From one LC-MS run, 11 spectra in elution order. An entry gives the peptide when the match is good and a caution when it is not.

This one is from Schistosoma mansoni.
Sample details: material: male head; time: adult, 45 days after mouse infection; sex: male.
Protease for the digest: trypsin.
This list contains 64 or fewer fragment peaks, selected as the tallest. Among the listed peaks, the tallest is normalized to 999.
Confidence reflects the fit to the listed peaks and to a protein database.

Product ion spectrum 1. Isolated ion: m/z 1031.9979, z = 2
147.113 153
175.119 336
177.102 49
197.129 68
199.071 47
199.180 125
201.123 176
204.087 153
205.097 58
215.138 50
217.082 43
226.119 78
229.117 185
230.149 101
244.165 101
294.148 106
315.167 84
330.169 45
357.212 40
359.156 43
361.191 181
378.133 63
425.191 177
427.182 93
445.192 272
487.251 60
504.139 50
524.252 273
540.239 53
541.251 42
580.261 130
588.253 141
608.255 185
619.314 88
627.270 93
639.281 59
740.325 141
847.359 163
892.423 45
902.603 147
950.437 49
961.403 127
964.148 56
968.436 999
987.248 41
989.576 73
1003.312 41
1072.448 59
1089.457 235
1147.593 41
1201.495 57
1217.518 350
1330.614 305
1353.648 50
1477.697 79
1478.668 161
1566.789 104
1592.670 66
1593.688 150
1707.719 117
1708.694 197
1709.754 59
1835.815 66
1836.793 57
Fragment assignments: 175.119 -> y1 +R | 540.239 -> y4 +SYD | 627.270 -> y5 +S | 847.359 -> y7 +GY | 961.403 -> y8 +N | 1089.457 -> y9 +Q | 1217.518 -> y10 +Q | 1330.614 -> y11 +L | 1477.697 -> y12 +F | 1592.670 -> y13 +D | 1707.719 -> y14 +D | 1835.815 -> y15 +K | 1072.448 -> y9-NH3 | 199.180 -> a2 | 357.212 -> internal-IKD | 359.156 -> internal-KDD
Peptide matches:
#1 IIKDDFLQQNGYSSYDR via the M+1 peak, confident, 99%

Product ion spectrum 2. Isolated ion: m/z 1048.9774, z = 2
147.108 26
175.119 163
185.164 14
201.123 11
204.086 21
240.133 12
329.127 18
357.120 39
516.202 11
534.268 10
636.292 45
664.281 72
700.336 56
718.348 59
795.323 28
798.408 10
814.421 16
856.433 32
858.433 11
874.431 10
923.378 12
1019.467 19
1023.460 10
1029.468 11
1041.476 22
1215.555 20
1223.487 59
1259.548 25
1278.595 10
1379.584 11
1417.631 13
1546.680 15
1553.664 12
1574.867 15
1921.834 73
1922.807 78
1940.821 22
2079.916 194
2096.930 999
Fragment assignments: 175.119 -> y1 +R | 534.268 -> y4 +PFD | 718.348 -> y6 +PS | 357.120 -> b3 +C[+57.0215]N[-17.0265]V | 664.281 -> b6 +LGH | 795.323 -> b7 +M | 923.378 -> b8 +Q | 1223.487 -> b11 +QGD | 1379.584 -> b12 +R | 1922.807 -> b17 | 700.336 -> y6-H2O | 856.433 -> y7-H2O | 1029.468 -> y9-NH3 | 1553.664 -> y13-NH3 | 329.127 -> a3 | 636.292 -> a6 | 2096.930 -> precursor
Peptide matches:
#1 C[+57.0215]N[-17.0265]VLGHMQQGDRPSPFDR, doubtful, 35%

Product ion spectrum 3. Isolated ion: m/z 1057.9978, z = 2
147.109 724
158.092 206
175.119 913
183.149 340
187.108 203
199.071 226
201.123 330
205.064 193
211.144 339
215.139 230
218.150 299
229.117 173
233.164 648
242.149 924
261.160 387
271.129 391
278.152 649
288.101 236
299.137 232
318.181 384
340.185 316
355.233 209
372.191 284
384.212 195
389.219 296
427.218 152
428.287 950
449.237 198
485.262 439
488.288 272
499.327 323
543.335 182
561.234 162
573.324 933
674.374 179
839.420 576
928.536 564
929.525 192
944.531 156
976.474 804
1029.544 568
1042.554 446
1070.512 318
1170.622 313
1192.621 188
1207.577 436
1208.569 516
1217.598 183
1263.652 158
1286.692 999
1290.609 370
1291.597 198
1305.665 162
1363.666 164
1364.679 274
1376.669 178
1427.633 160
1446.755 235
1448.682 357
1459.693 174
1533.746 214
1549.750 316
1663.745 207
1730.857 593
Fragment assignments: 278.152 -> y2 +MK | 1070.512 -> y9 | 1207.577 -> y10 +H | 1363.666 -> y12 +GV | 261.160 -> b2 +FL | 318.181 -> b3 +G | 233.164 -> a2
Peptide matches:
#1 FLGM[+15.9949]ESAGVHETTFNSIMK, fairly confident, 85%

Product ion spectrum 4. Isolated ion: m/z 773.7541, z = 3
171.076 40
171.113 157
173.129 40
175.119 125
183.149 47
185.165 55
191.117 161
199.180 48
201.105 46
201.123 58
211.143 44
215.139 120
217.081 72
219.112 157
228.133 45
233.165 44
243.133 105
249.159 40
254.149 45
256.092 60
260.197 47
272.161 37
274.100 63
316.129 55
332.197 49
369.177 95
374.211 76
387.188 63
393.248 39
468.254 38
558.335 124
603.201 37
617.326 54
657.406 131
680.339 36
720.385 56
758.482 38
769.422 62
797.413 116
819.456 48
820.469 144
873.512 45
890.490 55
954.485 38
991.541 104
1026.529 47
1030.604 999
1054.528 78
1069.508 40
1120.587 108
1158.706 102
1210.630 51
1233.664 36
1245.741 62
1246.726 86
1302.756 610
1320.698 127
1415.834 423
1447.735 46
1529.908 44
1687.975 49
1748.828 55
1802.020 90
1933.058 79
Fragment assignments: 175.119 -> y1 +R | 374.211 -> y3 +AQ | 558.335 -> y5 +AL | 657.406 -> y6 +V | 820.469 -> y7 +Y | 1030.604 -> y9 +PL | 1158.706 -> y10 +K | 1245.741 -> y11 +S | 1302.756 -> y12 +G | 1415.834 -> y13 +I | 1802.020 -> y17 | 1933.058 -> y18 +M | 171.113 -> b2 +AV | 272.161 -> b3 +T | 387.188 -> b4 +D | 254.149 -> b3-H2O | 369.177 -> b4-H2O | 173.129 -> internal-VT-CO | 183.149 -> internal-PL-CO | 201.123 -> internal-VT | 211.143 -> internal-PL | 215.139 -> internal-TI | 217.081 -> internal-TD
Peptide matches:
#1 AVTDMN[+0.9840]GTIIGSKPLYVALAQR, leaning, 80%
#2 AVTDMNGTIIGSKPLYVALAQR via the M+1 peak, doubtful, 10%

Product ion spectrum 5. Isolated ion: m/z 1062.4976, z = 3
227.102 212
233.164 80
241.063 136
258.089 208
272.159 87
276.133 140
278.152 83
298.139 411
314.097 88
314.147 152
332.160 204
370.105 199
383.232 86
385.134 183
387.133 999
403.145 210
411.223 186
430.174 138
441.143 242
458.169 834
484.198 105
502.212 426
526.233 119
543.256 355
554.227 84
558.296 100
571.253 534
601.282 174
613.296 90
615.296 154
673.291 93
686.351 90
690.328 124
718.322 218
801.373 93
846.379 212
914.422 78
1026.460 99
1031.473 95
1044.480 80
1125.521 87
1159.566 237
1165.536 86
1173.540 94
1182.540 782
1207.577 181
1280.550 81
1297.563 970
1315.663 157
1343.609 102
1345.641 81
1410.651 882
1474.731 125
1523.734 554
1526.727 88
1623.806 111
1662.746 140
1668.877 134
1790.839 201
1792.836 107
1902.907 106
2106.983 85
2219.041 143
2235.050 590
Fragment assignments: 278.152 -> y2 +MK | 1207.577 -> y10 | 258.089 -> b2 +C[+57.0215]P | 387.133 -> b3 +E | 458.169 -> b4 +A | 571.253 -> b5 +L | 718.322 -> b6 +F | 846.379 -> b7 +Q | 1345.641 -> y12-H2O | 430.174 -> a4 | 543.256 -> a5 | 690.328 -> a6 | 298.139 -> internal-PEA | 314.147 -> internal-PSF-H2O | 332.160 -> internal-PSF | 411.223 -> internal-PEAL | 686.351 -> internal-PEALFQ
Peptide matches:
#1 C[+57.0215]PEALFQPSFLGM[+57.0215]ESAGVHETTFNSIMK, doubtful, 25%
#2 C[+57.0215]PEALFQPSFLGME[+57.0215]SAGVHETTFNSIMK, doubtful, 10%

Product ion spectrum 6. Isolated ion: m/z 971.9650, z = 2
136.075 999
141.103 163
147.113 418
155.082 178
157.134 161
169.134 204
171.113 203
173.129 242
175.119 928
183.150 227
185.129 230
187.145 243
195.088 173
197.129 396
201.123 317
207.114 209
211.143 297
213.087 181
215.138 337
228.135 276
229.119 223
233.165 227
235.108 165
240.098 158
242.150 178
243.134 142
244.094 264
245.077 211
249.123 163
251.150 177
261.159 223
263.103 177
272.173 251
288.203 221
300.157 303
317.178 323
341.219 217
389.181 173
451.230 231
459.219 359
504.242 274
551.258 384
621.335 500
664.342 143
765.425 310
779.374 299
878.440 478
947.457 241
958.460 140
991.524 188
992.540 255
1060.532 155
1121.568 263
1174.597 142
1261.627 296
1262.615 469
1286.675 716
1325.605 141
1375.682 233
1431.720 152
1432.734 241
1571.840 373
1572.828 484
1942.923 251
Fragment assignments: 175.119 -> y1 +R | 288.203 -> y2 +L | 621.335 -> y5 +GEF | 1325.605 -> y11 | 185.129 -> b2 +IA | 300.157 -> b3 +D | 504.242 -> b5 +FG | 947.457 -> y8-CH4SO | 1431.720 -> y13-CH4SO | 1060.532 -> b10-H2O | 157.134 -> a2 | 1432.734 -> y13-CH4SO iso1
Peptide matches:
#1 IADFGLSNIM[+15.9949]QDGEFLR via the M+1 peak, tentative, 50%
#2 IADFGLSN[+0.9840]IM[+15.9949]QDGEFLR, doubtful, 15%

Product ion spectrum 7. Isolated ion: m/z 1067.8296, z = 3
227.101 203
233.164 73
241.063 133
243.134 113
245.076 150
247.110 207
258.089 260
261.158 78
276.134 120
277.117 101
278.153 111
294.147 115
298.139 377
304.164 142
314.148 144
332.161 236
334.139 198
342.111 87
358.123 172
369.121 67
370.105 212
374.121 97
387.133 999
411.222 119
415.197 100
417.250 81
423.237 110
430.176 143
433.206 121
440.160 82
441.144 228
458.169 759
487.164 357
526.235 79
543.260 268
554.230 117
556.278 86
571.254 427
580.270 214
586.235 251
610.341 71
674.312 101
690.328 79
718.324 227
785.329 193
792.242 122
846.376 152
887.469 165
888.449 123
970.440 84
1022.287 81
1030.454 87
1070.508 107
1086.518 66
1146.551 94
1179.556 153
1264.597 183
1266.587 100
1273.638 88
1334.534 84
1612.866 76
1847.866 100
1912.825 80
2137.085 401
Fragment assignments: 278.153 -> y2 +MK | 1070.508 -> y9 | 1264.597 -> y10 +H[+57.0215] | 1086.518 -> y19++ | 258.089 -> b2 +C[+57.0215]P | 387.133 -> b3 +E | 458.169 -> b4 +A | 571.254 -> b5 +L | 718.324 -> b6 +F | 846.376 -> b7 +Q | 1030.454 -> b9 +PS | 1847.866 -> y17-CH4SO | 369.121 -> b3-H2O | 440.160 -> b4-H2O | 430.176 -> a4 | 543.260 -> a5 | 690.328 -> a6 | 298.139 -> internal-PEA | 314.148 -> internal-PSF-H2O | 332.161 -> internal-PSF | 411.222 -> internal-PEAL
Peptide matches:
#1 C[+57.0215]PEALFQPSFLGM[+15.9949]ESAGVH[+57.0215]ETTFNSIMK, doubtful, 35%

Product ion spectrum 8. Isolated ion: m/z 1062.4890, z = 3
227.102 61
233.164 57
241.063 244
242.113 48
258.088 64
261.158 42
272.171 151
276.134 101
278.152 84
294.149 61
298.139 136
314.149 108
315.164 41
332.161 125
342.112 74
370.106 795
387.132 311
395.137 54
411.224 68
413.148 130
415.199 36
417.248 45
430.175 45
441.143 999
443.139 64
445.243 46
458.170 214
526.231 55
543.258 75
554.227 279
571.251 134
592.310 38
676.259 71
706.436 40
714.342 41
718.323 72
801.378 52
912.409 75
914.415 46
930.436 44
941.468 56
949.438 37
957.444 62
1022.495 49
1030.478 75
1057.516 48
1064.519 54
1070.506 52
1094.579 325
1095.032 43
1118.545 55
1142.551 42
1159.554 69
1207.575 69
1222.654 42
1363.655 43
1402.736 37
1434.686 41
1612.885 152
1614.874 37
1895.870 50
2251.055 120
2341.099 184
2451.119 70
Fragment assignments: 278.152 -> y2 +MK | 592.310 -> y5 +NSI | 941.468 -> y8 +TTF | 1070.506 -> y9 +E | 1207.575 -> y10 +H | 1363.655 -> y12 +GV | 1434.686 -> y13 +A | 1895.870 -> y17 | 258.088 -> b2 +C[+57.0215]P | 387.132 -> b3 +E | 458.170 -> b4 +A | 571.251 -> b5 +L | 718.323 -> b6 +F | 1030.478 -> b9 +QPS | 2451.119 -> y22-NH3 | 430.175 -> a4 | 543.258 -> a5
Peptide matches:
#1 C[+57.0215]PEALFQPSFLGM[+57.0215]ESAGVHETTFNSIMK, tentative, 40%
#2 C[+57.0215]PEALFQPSFLGME[+57.0215]SAGVHETTFNSIMK, doubtful, 30%

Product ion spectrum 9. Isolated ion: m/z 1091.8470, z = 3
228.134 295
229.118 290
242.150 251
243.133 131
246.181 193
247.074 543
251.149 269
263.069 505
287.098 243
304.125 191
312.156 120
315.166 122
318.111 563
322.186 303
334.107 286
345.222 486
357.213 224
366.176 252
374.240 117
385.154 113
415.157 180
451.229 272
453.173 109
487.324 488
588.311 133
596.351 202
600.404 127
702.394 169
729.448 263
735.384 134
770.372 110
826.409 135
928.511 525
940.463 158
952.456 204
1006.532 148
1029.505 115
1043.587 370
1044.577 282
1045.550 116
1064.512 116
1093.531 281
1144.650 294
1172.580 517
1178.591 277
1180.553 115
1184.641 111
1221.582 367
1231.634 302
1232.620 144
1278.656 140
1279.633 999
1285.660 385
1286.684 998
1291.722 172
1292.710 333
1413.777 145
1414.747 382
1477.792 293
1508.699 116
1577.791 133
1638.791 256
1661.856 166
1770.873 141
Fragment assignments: none
Peptide matches: no peptide assigned

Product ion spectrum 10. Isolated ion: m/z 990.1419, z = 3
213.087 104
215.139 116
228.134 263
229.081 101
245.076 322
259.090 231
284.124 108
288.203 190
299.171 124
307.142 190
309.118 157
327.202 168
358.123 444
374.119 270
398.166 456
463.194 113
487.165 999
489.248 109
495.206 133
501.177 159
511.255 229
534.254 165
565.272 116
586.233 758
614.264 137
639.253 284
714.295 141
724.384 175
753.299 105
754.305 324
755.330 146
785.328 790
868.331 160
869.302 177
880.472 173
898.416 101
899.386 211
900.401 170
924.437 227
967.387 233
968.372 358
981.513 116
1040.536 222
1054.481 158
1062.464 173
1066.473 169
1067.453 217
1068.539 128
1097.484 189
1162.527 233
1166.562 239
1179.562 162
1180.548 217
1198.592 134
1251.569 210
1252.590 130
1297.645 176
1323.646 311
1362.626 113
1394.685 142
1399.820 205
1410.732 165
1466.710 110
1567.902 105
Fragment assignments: none
Peptide matches: unassigned

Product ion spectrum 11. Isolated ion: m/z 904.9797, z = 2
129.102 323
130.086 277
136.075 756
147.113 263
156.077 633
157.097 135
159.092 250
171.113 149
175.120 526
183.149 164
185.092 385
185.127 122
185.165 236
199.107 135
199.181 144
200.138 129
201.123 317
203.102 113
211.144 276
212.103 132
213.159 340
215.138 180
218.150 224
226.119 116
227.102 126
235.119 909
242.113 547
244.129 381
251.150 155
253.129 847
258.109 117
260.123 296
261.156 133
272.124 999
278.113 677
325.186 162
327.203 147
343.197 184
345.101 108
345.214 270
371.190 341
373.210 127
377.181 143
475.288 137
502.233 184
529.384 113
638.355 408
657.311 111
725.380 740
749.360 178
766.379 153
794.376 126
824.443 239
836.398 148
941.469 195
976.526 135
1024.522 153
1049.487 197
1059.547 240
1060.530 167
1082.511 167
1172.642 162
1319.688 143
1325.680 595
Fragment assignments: 147.113 -> y1 +K | 218.150 -> y2 +A | 475.288 -> y5 +GSL | 638.355 -> y6 +Y | 725.380 -> y7 +S | 824.443 -> y8 +V | 1325.680 -> y13 | 272.124 -> b3 +N[+0.9840]GV | 371.190 -> b4 +V | 129.102 -> y1-H2O | 130.086 -> y1-NH3 | 200.138 -> y2-H2O | 201.123 -> y2-NH3 | 244.129 -> a3 | 343.197 -> a4 | 258.109 -> internal-AAD | 136.075 -> immonium Y
Peptide matches:
#1 N[+0.9840]GVVLAADMLVSYGSLAK, fairly confident, 85%